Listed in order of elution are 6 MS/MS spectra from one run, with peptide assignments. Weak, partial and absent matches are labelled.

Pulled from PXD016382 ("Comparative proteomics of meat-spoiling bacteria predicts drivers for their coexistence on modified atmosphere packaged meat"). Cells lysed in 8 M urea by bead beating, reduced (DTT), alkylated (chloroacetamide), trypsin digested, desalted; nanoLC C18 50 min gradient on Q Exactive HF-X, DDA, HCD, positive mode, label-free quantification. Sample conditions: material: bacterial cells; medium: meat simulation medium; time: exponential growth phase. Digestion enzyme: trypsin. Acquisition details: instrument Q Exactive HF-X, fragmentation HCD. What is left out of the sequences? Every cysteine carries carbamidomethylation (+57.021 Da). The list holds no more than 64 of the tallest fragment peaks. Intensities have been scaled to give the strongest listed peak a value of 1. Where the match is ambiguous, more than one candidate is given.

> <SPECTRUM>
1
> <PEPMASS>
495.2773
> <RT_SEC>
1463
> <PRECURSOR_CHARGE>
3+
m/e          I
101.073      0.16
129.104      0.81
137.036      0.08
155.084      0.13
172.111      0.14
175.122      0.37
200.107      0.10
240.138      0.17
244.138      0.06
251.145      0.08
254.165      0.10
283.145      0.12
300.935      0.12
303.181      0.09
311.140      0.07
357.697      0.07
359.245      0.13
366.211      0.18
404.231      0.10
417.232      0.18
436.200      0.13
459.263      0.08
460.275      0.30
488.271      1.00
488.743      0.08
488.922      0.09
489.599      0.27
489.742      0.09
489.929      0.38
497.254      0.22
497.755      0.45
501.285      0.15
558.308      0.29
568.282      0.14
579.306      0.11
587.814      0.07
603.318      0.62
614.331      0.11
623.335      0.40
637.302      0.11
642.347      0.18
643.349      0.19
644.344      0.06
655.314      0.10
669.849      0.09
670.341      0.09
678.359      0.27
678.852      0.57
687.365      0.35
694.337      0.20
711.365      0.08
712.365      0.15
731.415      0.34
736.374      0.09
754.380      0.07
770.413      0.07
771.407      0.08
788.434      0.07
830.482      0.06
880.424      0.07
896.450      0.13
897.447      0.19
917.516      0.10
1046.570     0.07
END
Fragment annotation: nothing assigned
Rank 1: not identified

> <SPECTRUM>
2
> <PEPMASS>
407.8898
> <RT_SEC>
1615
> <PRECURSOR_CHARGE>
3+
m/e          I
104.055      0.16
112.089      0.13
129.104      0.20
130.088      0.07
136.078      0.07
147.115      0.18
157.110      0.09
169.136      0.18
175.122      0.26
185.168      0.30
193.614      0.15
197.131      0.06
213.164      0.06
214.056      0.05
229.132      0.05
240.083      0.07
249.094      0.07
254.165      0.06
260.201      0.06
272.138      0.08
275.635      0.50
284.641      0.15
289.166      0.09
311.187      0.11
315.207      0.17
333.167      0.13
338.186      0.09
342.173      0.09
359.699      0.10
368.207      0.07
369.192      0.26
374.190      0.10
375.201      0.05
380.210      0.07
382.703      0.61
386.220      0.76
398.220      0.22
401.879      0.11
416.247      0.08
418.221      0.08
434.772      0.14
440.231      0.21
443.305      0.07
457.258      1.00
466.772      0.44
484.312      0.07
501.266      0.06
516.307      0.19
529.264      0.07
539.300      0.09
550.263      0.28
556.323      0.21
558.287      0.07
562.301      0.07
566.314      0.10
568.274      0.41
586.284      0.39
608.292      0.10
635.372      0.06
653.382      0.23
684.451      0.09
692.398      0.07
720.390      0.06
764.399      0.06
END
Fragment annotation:
175.122 → y1
289.166 → y2
635.372 → y5
586.284 → b5
157.110 → y1-H2O
272.138 → y2-NH3
568.274 → b5-H2O
558.287 → a5
401.879 → precursor-NH3+++
112.089 → imm R-NH3
Rank 1: EDVLEKAFNR isolated at M+1, 45%

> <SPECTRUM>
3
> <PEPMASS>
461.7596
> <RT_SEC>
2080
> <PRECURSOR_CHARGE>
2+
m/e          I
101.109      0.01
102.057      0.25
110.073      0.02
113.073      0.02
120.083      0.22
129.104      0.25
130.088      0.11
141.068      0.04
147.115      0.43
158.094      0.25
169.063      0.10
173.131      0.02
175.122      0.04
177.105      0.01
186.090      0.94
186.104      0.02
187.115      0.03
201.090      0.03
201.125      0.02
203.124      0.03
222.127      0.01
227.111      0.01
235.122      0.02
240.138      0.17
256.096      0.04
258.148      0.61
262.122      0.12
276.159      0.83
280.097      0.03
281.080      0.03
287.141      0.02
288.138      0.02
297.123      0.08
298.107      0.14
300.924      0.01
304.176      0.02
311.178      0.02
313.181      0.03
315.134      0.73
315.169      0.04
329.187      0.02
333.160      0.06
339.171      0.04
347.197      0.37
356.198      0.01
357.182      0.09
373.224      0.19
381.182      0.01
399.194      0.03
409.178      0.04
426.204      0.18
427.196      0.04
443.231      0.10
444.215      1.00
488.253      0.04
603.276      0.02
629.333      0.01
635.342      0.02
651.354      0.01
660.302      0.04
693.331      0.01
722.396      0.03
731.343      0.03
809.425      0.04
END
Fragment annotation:
147.115 → y1
651.354 → y6
722.396 → y7
809.425 → y8
201.125 → b2
329.187 → b4
443.231 → b5
129.104 → y1-H2O
130.088 → y1-NH3
311.178 → b4-H2O
426.204 → b5-NH3
173.131 → a2
101.109 → imm K
Rank 1: LSAGNIGYK, 75% / ISFWLEK, 10%
More than one sequence is compatible with the scan.

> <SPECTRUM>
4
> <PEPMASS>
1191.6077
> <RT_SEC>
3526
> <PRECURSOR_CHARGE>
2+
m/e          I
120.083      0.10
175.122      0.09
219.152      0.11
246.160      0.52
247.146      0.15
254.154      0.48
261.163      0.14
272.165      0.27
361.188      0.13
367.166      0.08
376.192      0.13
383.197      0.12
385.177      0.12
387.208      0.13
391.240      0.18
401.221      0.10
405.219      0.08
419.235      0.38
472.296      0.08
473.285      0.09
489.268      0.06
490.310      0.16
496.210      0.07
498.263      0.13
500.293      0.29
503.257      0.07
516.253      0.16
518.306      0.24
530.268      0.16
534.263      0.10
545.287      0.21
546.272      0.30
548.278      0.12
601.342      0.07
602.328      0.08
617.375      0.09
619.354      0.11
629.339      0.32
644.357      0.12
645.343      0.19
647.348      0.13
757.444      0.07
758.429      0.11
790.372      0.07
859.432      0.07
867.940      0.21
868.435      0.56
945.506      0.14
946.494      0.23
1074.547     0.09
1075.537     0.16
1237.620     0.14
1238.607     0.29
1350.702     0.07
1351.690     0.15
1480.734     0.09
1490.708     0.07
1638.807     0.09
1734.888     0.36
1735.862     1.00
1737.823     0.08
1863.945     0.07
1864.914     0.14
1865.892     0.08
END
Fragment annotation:
175.122 → y1
246.160 → y2
361.188 → y3
546.272 → y5
645.343 → y6
758.429 → y7
946.494 → y9
1075.537 → y10
1238.607 → y11
1351.690 → y12
1480.734 → y13
1638.807 → y15
1735.862 → y16
868.435 → y16++
1864.914 → y17
272.165 → b3
419.235 → b4
518.306 → b5
647.348 → b6
859.432 → y16-H2O++
254.154 → b3-H2O
401.221 → b4-H2O
500.293 → b5-H2O
629.339 → b6-H2O
391.240 → a4
490.310 → a5
619.354 → a6
219.152 → int FV-CO
247.146 → int FV
261.163 → int IF
376.192 → int FVE
383.197 → int VEPG
385.177 → int EPGT
498.263 → int PGTEI
120.083 → imm F
Rank 1: GTIFVEPGTEIYEGMIVGQN[+0.9840]AR, 99%

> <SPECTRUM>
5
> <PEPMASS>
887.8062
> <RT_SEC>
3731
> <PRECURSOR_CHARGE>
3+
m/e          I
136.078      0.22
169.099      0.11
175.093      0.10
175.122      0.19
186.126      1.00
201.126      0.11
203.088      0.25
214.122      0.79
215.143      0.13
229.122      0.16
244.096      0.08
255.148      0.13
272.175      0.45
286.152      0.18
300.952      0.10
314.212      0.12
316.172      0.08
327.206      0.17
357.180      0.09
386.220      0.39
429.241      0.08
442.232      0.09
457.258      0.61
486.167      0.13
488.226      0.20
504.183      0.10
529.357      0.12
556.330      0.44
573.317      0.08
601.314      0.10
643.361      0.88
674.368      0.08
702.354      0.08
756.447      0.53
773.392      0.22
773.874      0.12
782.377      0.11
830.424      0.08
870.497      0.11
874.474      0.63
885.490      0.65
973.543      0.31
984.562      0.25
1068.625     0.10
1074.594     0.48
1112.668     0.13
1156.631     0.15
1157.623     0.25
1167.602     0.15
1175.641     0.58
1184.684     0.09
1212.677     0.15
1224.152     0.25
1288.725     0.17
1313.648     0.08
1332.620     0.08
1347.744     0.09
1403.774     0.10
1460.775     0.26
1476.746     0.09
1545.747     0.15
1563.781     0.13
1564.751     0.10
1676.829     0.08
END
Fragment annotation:
175.122 → y1
272.175 → y2
386.220 → y3
457.258 → y4
556.330 → y5
643.361 → y6
756.447 → y7
885.490 → y8
984.562 → y9
1184.684 → y11
1347.744 → y12
1167.602 → y20++
1224.152 → y21++
214.122 → b2
327.206 → b3
442.232 → b4
1313.648 → b11
782.377 → b13++
1676.829 → b14
255.148 → y2-NH3
1545.747 → b13-H2O
773.874 → b13-NH3++
186.126 → a2
201.126 → int LS
229.122 → int ID
429.241 → int SLVE
136.078 → imm Y
Rank 1: NVIDYLELSHEYSLVELSVANPR isolated at M+1, 99%

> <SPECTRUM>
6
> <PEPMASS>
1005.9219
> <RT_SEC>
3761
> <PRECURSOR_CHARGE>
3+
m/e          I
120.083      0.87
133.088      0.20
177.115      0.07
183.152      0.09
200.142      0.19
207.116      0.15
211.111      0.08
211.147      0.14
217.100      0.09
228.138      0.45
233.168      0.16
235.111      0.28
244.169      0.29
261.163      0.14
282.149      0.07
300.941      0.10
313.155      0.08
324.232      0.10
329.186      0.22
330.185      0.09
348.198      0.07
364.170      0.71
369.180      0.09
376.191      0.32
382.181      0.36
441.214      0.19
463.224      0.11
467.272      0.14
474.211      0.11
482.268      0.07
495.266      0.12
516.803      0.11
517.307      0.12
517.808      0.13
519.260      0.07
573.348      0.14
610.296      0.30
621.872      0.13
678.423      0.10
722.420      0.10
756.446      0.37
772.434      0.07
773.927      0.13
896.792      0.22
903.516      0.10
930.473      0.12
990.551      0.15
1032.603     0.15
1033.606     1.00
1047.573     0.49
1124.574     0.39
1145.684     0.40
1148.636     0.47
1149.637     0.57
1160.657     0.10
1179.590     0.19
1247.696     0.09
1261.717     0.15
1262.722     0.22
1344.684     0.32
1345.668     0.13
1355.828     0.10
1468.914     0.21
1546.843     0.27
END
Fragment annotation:
756.446 → y7
903.516 → y8
990.551 → y9
1047.573 → y10
1160.657 → y11
1247.696 → y12
1546.843 → y15
773.927 → y15++
1032.603 → b9
516.803 → b9++
1145.684 → b10
573.348 → b10++
621.872 → b11++
1355.828 → b12
678.423 → b12++
1468.914 → b13
313.155 → int PQS
324.232 → int LPL
120.083 → imm F
517.307 → b9++ isotope
517.808 → b9++ 2nd isotope
1033.606 → b9 isotope
Rank 1: ILLQHEALNLPLLPTTSIGSFPQSAVVR isolated at M+1, 90%